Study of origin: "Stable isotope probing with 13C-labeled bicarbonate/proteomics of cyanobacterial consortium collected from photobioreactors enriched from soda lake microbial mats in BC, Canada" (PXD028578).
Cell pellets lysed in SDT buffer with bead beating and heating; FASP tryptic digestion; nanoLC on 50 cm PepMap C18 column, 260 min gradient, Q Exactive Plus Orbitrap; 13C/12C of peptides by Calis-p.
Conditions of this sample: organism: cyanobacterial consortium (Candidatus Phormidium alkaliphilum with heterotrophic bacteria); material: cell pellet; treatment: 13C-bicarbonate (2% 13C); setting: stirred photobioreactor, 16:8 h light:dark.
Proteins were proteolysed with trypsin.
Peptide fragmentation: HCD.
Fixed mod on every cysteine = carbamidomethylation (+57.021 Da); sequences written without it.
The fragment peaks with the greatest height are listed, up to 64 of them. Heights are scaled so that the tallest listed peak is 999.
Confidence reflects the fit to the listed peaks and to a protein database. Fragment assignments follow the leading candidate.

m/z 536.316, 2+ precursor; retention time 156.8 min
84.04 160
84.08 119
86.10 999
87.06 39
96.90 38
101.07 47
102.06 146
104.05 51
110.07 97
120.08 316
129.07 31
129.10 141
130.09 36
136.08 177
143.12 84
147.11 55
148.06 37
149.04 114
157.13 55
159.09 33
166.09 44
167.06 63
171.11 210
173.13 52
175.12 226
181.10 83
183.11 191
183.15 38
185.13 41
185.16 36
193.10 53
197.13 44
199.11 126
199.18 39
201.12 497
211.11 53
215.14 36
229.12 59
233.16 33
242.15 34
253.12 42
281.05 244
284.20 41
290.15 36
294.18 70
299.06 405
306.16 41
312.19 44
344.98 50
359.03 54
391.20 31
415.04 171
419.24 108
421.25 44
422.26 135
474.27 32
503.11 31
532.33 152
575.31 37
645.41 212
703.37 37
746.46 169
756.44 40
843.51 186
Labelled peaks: {"84.04": "imm(E-H2O)", "86.10": "imm(L/I)", "102.06": "a1+", "104.05": "imm(M)", "171.11": "int. PT-CO", "175.12": "y1+", "181.10": "int. PT-H2O", "197.13": "int. VP", "199.11": "int. PT", "201.12": "a2+", "211.11": "b2-H2O+", "215.14": "int. TI", "229.12": "b2+", "294.18": "int. PTI-H2O", "306.16": "y2+", "312.19": "int. PTI", "419.24": "y3+", "422.26": "y7++", "532.33": "y4+", "645.41": "y5+", "746.46": "y6+", "843.51": "y7+"}
Possible identities: {"EVPTILLMR": 0.99}
Modified residues: none | Monoisotopic mass: 1070.6158 Da | Cleavages seen: 7 of 8 | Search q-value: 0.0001 | Neutral mass: 1070.617 Da | Order not fixed by the main ion series: E1-V2